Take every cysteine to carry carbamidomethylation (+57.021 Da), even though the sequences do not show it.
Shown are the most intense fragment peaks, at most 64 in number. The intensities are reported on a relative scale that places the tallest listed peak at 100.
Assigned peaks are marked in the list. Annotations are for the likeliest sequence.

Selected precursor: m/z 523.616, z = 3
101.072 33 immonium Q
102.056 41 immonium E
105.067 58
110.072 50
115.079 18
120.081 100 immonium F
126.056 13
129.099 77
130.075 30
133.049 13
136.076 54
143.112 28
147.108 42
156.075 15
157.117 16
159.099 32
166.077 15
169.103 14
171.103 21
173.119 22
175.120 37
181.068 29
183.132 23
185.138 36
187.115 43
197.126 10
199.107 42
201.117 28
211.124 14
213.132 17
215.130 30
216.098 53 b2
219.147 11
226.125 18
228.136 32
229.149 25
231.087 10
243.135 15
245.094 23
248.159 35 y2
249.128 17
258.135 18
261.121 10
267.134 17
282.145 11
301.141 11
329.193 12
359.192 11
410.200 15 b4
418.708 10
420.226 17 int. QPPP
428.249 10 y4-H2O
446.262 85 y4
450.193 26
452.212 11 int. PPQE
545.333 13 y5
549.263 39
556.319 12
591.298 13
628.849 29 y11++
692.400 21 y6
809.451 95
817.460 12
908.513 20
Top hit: SQPPPQEIFVPTTK
Est. probability: 99%
Molecular formula: C72H113N17O22
Monoisotopic mass: 1567.8246 Da
Explained intensity: 26%
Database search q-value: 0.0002
Protein match: Small proline-rich protein 3 (SPRR3, Q9UBC9)
Position in protein: 25-38
Precursor neutral mass: 1567.826 Da
Termini: one end was not made by the enzyme
Order not shown by the fragments: S1-Q2, P5-I8, P11-T12, T13-K14

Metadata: The sample analysed here came from Homo sapiens. The sample: material: saliva. Digestion enzyme: trypsin. Analysis was carried out on Q Exactive.